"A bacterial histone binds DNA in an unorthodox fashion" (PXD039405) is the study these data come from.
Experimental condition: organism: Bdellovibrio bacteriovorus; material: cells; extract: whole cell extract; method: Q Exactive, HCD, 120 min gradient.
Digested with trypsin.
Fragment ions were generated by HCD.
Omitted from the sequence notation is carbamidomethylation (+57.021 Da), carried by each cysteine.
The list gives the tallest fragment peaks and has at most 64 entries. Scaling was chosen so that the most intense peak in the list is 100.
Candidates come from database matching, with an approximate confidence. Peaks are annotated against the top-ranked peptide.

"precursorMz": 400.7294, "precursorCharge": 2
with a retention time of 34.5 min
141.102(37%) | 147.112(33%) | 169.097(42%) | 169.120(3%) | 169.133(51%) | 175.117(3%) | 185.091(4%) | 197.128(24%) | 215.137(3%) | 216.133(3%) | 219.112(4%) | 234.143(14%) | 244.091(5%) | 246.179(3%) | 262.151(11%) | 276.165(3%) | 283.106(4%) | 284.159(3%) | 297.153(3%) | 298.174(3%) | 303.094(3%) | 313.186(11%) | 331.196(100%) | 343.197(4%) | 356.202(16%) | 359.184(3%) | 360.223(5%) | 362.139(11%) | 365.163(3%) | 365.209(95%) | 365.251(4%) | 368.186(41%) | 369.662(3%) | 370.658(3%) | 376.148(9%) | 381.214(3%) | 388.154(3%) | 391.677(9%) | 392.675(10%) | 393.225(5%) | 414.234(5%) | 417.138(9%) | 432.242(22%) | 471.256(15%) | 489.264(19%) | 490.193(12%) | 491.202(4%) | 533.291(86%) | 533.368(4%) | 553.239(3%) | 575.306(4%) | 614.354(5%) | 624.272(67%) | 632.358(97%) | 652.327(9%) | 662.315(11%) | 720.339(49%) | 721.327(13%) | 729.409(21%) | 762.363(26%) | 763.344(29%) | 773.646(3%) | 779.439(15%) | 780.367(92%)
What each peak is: y1 +K at 147.112 | y2 +S at 234.143 | y3 +P at 331.196 | y4 +T at 432.242 | y5 +T at 533.291 | y6 +V at 632.358 | y7 +P at 729.409 | y7²⁺ at 365.209 | b2 +AP at 169.097 | y2-H2O at 216.133 | y3-H2O at 313.186 | y4-H2O at 414.234 | y6-H2O at 614.354 | y7-H2O²⁺ at 356.202 | a2 at 141.102 | int(PV-CO) at 169.133 | int(PS) at 185.091 | int(PV) at 197.128 | int(PVT) at 298.174
Best match: APVTTPSK [99%]
Modifications: none
Formula: C35H61N9O12
Intensity explained: 55%
Protein: Lipoprotein (Bd3199, Q6MIF9)
Protein positions: 114-121
Protein's organism: Bdellovibrio bacteriovorus
Neutral mass: 799.444 Da
Order not fixed by the main ion series: none